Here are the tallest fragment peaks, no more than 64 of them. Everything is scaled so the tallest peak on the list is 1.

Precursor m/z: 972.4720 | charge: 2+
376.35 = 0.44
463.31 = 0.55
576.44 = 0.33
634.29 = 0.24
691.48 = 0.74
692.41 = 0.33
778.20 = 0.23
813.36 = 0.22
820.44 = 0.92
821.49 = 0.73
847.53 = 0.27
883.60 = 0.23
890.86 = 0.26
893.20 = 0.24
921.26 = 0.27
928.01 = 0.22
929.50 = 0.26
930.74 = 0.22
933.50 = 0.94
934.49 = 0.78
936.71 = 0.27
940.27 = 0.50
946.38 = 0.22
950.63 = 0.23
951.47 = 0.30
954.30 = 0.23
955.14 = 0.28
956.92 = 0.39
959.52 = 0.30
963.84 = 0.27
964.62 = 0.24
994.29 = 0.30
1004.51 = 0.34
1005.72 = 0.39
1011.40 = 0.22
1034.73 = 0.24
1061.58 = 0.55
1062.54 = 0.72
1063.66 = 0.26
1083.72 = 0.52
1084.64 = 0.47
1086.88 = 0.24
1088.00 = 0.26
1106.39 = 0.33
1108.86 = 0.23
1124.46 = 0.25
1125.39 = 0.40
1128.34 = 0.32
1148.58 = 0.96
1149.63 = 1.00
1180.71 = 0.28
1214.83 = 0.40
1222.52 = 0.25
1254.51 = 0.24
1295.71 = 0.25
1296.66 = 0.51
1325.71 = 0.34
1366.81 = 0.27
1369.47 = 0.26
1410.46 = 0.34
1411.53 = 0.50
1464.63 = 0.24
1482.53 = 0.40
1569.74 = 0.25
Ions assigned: y1 376.35; y2 463.31; y3 576.44; y4 691.48; y4 isotope 692.41; b6-H2O 778.20; y5 820.44; y6 933.50; b8 940.27; y7 1004.51; b9 1011.40; y8 1061.58; b10-H2O 1106.39; b10 1124.46; y9 1148.58; y10 1295.71
Proposed sequence: TC(nem)GFDFSGALEDISK(tmt) [99%]
Molecular formula: C83[13C]4H131N18[15N]O29S
Calculated monoisotopic mass: 1942.9185 Da
Error: +5.6 ppm
Explained intensity: 33%
Backbone bonds with an ion: 10 of 14
From protein: Aspartate aminotransferase, mitochondrial (Got2, P05202)
Protein positions: 186-200
Protein's organism: Mus musculus
Precursor neutral mass: 1942.929 Da

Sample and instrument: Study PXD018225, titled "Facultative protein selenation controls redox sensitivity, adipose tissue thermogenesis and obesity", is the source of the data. Sample: Mus musculus. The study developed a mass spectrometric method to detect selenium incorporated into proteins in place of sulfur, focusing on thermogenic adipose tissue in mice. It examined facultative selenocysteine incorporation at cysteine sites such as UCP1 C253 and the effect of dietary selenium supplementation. For digestion, trypsin was used. Which instrument and fragmentation? LTQ Orbitrap Velos and CID. Fragment m/z values are accurate only to about 0.5.